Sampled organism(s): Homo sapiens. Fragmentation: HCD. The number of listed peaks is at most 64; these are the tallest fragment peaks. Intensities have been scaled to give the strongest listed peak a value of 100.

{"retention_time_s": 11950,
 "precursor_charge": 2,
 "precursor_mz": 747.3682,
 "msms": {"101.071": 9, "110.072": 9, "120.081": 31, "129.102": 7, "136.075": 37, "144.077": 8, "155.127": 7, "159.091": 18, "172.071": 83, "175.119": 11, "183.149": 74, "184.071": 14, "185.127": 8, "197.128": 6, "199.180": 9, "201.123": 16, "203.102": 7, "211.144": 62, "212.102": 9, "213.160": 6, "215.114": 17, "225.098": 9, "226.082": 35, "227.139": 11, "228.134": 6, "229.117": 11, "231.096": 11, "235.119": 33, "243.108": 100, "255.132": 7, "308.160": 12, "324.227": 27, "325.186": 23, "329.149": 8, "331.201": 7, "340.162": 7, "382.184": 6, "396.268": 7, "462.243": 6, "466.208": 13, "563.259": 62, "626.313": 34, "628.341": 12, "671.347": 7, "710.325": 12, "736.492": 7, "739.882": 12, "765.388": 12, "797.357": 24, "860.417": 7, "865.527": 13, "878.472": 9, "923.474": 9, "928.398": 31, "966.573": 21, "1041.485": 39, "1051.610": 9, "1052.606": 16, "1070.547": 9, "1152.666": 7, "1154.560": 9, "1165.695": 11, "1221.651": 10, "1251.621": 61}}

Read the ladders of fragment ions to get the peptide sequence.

The neutral mass calculated from the precursor m/z 747.3682 and charge 2+ is 1492.722 Da.

Reading the y ions from the C-terminus, with water plus a proton (19.018) as the start:
y2 329.149: +310.131 = a gap, perhaps F + Y
y3 466.208: +137.059 = H
y4 563.259: +97.051 = P
y5 710.325: +147.066 = F
y6 797.357: +87.032 = S
y7 928.398: +131.041 = M
y8 1041.485: +113.087 = L/I
y9 1154.560: +113.075 = L/I
y10 1251.621: +97.061 = P
Remainder from the last y ion to MH+: 242.11 = a gap, perhaps E + L/I, or N + Q

Starting from a proton (1.007), the b series reads from the N-terminus:
b2 172.071: +171.064 = a gap, perhaps G + N
b3 243.108: +71.037 = A
b4 340.162: +97.054 = P

Result: {171.064}APLLMSFPH{310.131}, incomplete where a mass is shown. L is written for L/I.

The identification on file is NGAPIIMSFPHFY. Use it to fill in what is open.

171.064 Da is NG, whose residues add up to 171.064.
310.131 Da is FY, whose residues add up to 310.132.
Its calculated mass is 1492.717 Da, and the precursor gives 1492.722.

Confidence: 99%
Annotation:
b3	243.11
b2	172.07
internal-PI-CO	183.15
internal-PI	211.14
y4	563.26
y10	1251.62
y8	1041.49
Imm-Y	136.08
b3-NH3	226.08
y10++	626.31
internal-PH	235.12
y7	928.40
Imm-F	120.08
internal-PII	324.23
y6	797.36
a3	215.11
y3	466.21
y5	710.33
Imm-H	110.07
b3-H2O	225.10
y9	1154.56
a2	144.08
y2	329.15
b4	340.16
internal-FPH	382.18